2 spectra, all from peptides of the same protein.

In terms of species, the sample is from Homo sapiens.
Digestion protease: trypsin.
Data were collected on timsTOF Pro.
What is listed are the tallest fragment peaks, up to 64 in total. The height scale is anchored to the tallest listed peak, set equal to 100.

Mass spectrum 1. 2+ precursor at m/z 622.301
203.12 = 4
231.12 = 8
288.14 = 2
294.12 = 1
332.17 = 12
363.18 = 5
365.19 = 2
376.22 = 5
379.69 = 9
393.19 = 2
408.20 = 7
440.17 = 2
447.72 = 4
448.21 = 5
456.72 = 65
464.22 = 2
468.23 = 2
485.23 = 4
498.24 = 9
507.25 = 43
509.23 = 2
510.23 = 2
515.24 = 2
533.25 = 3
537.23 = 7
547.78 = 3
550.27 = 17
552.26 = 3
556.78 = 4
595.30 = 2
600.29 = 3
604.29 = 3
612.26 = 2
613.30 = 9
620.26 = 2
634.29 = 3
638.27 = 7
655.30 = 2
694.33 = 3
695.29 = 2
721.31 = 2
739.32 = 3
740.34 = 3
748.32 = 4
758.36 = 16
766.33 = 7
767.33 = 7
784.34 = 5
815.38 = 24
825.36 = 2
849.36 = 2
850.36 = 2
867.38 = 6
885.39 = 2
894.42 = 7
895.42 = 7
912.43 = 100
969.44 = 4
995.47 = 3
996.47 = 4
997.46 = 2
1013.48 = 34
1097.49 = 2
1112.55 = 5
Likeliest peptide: MVTPGHAC(+71.04)TQK
Certainty: confident
Lower-ranked matches: none
Identified fragments: {"203.12": "a2+", "231.12": "b2+", "332.17": "b3+", "363.18": "int PGHA", "376.22": "y3+", "379.69": "y6++", "393.19": "int TPGH", "408.20": "y7++", "440.17": "int GHAC(+71.04)", "447.72": "y8-H2O++", "448.21": "y8-NH3++", "456.72": "y8++", "468.23": "b5-H2O+", "498.24": "y9-H2O++", "507.25": "y9++", "533.25": "y4-NH3+", "537.23": "int PGHAC(+71.04)", "547.78": "y10-H2O++", "550.27": "y4+", "556.78": "y10++", "613.30": "parent-H2O++", "638.27": "int PGHAC(+71.04)T", "694.33": "b7+", "740.34": "y6-H2O+", "758.36": "y6+", "815.38": "y7+", "850.36": "b8-H2O+", "894.42": "y8-H2O+", "895.42": "y8-NH3+", "912.43": "y8+", "969.44": "b9+", "995.47": "y9-H2O+", "996.47": "y9-NH3+", "1013.48": "y9+", "1097.49": "b10+", "1112.55": "y10+"}

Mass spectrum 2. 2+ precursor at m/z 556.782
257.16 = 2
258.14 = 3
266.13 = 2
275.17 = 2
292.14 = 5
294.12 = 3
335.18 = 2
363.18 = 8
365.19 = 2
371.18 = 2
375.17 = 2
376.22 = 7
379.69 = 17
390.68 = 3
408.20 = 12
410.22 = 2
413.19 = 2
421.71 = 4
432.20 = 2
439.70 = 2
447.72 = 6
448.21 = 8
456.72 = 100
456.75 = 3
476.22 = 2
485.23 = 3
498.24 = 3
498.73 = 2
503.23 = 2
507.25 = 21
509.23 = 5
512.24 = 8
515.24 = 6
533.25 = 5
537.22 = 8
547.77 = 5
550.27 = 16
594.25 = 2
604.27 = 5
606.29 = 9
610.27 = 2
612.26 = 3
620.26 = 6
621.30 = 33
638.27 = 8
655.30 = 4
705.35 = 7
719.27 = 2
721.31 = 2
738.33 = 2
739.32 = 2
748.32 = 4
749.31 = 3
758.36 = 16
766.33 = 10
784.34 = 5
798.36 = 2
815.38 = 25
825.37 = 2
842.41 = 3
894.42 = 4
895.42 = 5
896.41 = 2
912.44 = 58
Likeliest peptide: VTPGHAC(+71.04)TQK
Certainty: confident
Lower-ranked matches: none
Identified fragments: {"257.16": "y2-H2O+", "258.14": "y2-NH3+", "266.13": "int GHA", "275.17": "y2+", "292.14": "int PGH", "363.18": "int PGHA", "371.18": "y6-NH3++", "376.22": "y3+", "379.69": "y6++", "408.20": "y7++", "447.72": "y8-H2O++", "448.21": "y8-NH3++", "456.72": "y8++", "498.24": "y9-H2O++", "498.73": "y9-NH3++", "507.25": "y9++", "537.22": "int PGHAC(+71.04)", "547.77": "parent-H2O++", "550.27": "y4+", "604.27": "y5-NH3+", "621.30": "y5+", "638.27": "int PGHAC(+71.04)T", "758.36": "y6+", "798.36": "y7-NH3+", "815.38": "y7+", "894.42": "y8-H2O+", "895.42": "y8-NH3+", "912.44": "y8+"}

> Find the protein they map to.
Fructose-bisphosphate aldolase A (ALDOA, P04075).

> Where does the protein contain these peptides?
MVTPGHACTQK (233-243), VTPGHACTQK (234-243).

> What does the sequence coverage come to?
Coverage by residue: 11 of 364 (3%).